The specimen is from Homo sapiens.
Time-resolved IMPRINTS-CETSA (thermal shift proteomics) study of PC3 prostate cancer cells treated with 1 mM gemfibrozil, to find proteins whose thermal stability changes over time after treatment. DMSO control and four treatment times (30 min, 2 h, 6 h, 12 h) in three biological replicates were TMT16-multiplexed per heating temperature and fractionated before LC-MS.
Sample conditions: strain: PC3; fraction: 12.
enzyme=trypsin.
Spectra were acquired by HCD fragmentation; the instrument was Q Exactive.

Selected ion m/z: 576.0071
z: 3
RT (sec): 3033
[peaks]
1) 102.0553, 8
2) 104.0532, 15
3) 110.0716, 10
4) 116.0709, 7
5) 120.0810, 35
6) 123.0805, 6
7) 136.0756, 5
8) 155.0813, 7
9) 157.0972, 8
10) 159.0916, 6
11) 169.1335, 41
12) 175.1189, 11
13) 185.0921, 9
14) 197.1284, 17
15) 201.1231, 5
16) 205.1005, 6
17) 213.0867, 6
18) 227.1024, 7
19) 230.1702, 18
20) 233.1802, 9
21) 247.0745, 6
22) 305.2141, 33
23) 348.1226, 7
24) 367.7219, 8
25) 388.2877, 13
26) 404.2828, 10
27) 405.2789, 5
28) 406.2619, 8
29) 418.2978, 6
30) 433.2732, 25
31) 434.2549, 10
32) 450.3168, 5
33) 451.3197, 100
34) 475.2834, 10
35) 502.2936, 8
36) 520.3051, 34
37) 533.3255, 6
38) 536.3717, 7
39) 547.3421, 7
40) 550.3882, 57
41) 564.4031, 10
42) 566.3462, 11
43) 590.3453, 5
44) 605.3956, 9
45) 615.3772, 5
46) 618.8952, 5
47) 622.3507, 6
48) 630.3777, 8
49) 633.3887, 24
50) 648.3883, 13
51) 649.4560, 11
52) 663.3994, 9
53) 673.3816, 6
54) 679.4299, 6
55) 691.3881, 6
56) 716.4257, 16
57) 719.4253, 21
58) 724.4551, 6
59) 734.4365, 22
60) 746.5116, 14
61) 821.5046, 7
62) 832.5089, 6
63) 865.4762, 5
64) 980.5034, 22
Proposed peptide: (tmtpro)-QSLTMDPVVK(tmtpro)
Estimated confidence: 0.99
Formula: C64[13C]14H134N14[15N]4O22S; Calculated mass: 1724.9992 Da; Error: +0.2 ppm; Explained intensity: 58%; Backbone bonds with an ion: 9 of 9; Source protein: Heat shock 70 kDa protein 4 (HSPA4, P34932); Protein positions: 755-764; Taxon: Homo sapiens; Precursor neutral mass: 1724.999 Da; Order taken from the database: none
Peak assignments: {"immonium M": 104.05, "int. PV-CO": 169.13, "int. DP-CO": 185.09, "int. PV": 197.13, "int. SL": 201.12, "int. DP": 213.09, "int. MD": 247.07, "intact tag": 305.21, "int. TMD": 348.12, "a1": 405.28, "b1": 433.27, "y1": 451.32, "b2-H2O": 502.29, "b2": 520.31, "y2": 550.39, "a3": 605.40, "b3-H2O": 615.38, "b3": 633.39, "y3": 649.46, "b4-H2O": 716.43, "b4": 734.44, "y4": 746.51, "b5": 865.48, "b6": 980.50}